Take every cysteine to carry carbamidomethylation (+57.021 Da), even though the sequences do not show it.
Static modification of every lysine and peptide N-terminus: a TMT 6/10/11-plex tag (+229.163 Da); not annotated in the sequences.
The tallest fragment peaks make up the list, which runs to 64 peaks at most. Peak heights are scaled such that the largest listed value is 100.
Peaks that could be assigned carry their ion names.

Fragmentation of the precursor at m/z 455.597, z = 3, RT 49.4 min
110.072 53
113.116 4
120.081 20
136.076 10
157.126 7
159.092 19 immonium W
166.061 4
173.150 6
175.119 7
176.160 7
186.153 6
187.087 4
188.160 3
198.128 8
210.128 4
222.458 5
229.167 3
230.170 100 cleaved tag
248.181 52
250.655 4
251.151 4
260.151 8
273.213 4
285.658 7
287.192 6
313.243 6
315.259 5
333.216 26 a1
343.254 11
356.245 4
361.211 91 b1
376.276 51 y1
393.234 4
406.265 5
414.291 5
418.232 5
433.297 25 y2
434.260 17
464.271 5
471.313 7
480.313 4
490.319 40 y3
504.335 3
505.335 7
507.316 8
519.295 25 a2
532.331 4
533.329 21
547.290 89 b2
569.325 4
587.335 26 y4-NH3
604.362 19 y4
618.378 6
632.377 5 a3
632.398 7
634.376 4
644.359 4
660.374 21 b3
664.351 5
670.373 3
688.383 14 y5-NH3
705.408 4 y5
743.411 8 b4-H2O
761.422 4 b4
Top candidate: MWITNGGK (confident)
PTMs: only the fixed ones
Calculated monoisotopic mass: 1363.7688 Da
Explained intensity: 59%
Backbone bonds with an ion: 7 of 7
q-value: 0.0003
Protein: Medium-chain specific acyl-CoA dehydrogenase, mitochondrial (Acadm, P45952)
Organism: Mus musculus
Stretches of unproven order: none

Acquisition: Species: Mus musculus. Sample details: strain: C57BL/6J; material: heart left ventricle. Enzyme: trypsin. Spectra from Q Exactive, fragmentation method HCD.